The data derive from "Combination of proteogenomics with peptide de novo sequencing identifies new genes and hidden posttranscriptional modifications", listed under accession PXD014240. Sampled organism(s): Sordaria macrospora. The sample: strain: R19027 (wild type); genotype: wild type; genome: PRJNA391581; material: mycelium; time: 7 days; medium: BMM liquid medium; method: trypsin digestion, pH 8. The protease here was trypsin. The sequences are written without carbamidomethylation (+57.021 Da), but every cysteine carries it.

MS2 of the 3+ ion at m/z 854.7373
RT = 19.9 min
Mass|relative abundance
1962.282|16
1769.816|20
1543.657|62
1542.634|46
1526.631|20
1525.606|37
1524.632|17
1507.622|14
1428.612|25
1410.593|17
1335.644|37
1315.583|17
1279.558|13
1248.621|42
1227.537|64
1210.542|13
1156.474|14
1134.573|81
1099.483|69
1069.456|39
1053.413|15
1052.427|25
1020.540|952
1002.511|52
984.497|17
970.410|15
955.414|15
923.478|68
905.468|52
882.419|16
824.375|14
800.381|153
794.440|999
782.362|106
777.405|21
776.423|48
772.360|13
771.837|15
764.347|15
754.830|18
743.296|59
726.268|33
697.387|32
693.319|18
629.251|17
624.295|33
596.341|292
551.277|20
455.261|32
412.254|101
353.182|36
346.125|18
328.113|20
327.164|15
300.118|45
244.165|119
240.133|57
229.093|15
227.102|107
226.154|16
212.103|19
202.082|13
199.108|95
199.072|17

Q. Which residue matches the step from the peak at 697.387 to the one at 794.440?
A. They sit 97.053 apart, and that matches proline (P) (residue mass 97.053).

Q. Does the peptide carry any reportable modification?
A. Yes, the peptide bears deamidation on N11.

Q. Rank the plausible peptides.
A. ESEKPASAPSN[Deamidated]GASNNPEPTPSPAPK
Conf.: 95%

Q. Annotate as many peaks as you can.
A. 199.072 -> b2-H2O | 199.108 -> internal-PT | 202.082 -> internal-SN | 212.103 -> internal-NP | 226.154 -> y2-H2O | 227.102 -> internal-PE | 229.093 -> internal-NN | 244.165 -> y2 | 300.118 -> internal-PSN[Deamidated] | 327.164 -> internal-PASA | 328.113 -> b3-H2O | 346.125 -> b3 | 353.182 -> internal-PSPA | 412.254 -> y4 | 596.341 -> y6 | 624.295 -> b6-H2O | 697.387 -> y7 | 771.837 -> b16++ | 776.423 -> y8-H2O | 777.405 -> y8-NH3 | 782.362 -> b8-H2O | 794.440 -> y8 | 800.381 -> b8 | 824.375 -> y17-H2O++ | 905.468 -> y9-H2O | 923.478 -> y9 | 1002.511 -> y10-H2O | 1020.540 -> y10 | 1099.483 -> b11 | 1134.573 -> y11 | 1210.542 -> b13-NH3 | 1227.537 -> b13 | 1248.621 -> y12 | 1335.644 -> y13 | 1410.593 -> b15-H2O | 1428.612 -> b15 | 1524.632 -> b16-H2O

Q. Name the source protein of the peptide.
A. DUF2433 domain-containing protein (SMACR_00681, A0A8S8ZWR2), residues 500 to 525.

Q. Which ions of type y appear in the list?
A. y2, y4, y6, y7, y8, y9, y10, y11, y12 and y13.

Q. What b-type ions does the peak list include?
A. b3, b8, b11, b13, b15 and b16.

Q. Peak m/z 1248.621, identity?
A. The ion at m/z 1248.621 is y12, corresponding to the last 12 residues (NNPEPTPSPAPK), charge 1+.